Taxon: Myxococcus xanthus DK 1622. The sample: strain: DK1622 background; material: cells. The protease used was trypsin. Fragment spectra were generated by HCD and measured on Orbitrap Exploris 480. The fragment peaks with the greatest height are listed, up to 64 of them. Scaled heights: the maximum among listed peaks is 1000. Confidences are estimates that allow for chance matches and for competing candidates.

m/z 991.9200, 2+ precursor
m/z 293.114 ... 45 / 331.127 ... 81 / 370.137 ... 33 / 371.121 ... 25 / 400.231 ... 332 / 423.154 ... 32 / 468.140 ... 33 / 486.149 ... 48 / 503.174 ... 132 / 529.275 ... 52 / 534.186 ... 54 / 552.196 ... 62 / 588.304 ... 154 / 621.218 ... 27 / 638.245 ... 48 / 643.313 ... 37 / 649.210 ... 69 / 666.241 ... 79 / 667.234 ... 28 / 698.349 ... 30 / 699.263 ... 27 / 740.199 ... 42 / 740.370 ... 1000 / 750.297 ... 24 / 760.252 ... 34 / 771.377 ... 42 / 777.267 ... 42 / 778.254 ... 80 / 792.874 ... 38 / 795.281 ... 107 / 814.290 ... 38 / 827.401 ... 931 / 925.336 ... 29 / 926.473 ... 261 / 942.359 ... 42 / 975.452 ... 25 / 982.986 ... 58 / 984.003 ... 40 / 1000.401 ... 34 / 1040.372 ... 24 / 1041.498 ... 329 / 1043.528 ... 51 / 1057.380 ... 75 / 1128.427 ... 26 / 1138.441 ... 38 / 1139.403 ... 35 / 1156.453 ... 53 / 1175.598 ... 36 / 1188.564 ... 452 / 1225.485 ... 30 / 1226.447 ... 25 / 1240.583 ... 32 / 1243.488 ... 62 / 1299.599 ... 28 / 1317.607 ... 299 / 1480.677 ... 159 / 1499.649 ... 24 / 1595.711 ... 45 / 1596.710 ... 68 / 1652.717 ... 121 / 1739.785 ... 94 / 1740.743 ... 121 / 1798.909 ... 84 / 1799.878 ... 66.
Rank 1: NESGDYEFDVSPGGEPQR
Certainty: 0.99
Alternative assignments: none
Formula: C83H119N23O34
Mass error: -1.8 ppm
Matched intensity: 81%
Bond coverage: 13 of 17
Protein: Membrane protein (MXAN_5864, Q1D022)
Position in protein: 201-218
Protein's organism: Myxococcus xanthus
Measured neutral mass: 1981.825 Da
Explained peaks: 293.114 [YE internal]; 331.127 [b3]; 370.137 [b4-H2O]; 371.121 [b4-NH3]; 400.231 [y3]; 423.154 [SGDY internal]; 486.149 [b5-NH3]; 503.174 [b5]; 529.275 [y4]; 638.245 [a6]; 643.313 [y6]; 649.210 [b6-NH3]; 666.241 [b6]; 740.370 [y7]; 777.267 [b7-H2O]; 778.254 [b7-NH3]; 795.281 [b7]; 827.401 [y8]; 925.336 [b8-NH3]; 926.473 [y9]; 942.359 [b8]; 1041.498 [y10]; 1057.380 [b9]; 1138.441 [b10-H2O]; 1139.403 [b10-NH3]; 1156.453 [b10]; 1188.564 [y11]; 1225.485 [b11-H2O]; 1226.447 [b11-NH3]; 1243.488 [b11]; 1299.599 [y12-H2O]; 1317.607 [y12]; 1480.677 [y13]; 1595.711 [y14]; 1596.710 [y14 13C]; 1652.717 [y15]; 1739.785 [y16]